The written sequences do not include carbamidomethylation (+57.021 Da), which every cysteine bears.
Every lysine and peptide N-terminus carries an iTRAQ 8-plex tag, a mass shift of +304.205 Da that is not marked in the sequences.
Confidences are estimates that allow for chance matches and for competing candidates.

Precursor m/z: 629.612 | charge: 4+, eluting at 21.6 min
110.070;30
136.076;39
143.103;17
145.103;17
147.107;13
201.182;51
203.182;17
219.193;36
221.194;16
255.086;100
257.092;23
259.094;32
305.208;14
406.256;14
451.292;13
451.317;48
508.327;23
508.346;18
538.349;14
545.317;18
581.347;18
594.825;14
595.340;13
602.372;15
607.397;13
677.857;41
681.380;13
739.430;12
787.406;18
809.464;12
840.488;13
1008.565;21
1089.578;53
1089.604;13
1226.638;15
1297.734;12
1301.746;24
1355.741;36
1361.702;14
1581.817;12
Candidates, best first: {"TPVHTIASN(deam)AGVEGAVVVGK": 0.85, "anything else": 0.15}
Modified residues: deamidation on N9
Formula: C97[13C]14H187N29[15N]2O34
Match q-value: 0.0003
Residues the ladder does not order: P2-V3, I6-N9, A10-G11, V12-V17
Marked peaks: 110.07 immonium H, 305.21 cleaved tag, 406.26 b1+, 451.32 y1+, 508.35 y2+, 581.35 y9++, 602.37 b3+, 607.40 y3+, 677.86 b11++, 739.43 b4+, 840.49 b5+, 1226.64 b9+

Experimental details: Sampled organism(s): Arachis hypogaea. Conditions of this sample: run type: fraction series; material: shell; extract: high-pH reversed-phase peptide fraction; itraq channels: mixed treatment conditions. Proteolysis was carried out with trypsin. Instrument: TripleTOF 5600.